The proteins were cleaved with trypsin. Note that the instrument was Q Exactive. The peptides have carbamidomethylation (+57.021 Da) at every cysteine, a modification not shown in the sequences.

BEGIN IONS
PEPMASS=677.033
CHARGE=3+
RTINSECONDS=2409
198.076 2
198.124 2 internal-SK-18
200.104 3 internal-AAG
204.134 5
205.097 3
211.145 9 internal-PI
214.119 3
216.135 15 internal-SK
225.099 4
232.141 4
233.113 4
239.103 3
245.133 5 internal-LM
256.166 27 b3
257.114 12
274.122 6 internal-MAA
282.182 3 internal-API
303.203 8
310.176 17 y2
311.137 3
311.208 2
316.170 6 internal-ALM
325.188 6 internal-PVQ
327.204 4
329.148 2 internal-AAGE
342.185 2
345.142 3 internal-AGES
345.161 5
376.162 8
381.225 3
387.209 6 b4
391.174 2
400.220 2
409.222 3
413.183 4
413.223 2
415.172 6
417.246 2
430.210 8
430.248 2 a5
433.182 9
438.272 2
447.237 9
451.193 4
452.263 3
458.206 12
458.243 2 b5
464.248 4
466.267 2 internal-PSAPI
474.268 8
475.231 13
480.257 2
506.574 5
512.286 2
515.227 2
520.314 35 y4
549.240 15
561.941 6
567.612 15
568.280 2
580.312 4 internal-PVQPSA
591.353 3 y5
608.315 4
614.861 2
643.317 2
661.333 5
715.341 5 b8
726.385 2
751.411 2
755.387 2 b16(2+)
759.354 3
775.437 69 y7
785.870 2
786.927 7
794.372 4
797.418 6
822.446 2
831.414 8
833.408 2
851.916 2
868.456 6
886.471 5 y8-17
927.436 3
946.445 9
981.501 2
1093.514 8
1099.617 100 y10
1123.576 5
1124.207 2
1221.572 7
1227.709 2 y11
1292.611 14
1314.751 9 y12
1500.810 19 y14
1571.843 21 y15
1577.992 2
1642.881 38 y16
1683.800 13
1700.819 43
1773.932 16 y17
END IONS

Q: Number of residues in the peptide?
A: Number of residues: 20.

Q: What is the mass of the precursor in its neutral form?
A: By the relation M = (m/z − 1.00728) × 3, M is 2028.077 Da.

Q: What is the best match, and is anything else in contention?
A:
  AALMAAGESKPVQPSAPIYK | 0.99

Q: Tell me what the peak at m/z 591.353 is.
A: The ion observed at m/z 591.353 is y5. It represents the last 5 residues (APIYK), charge 1+.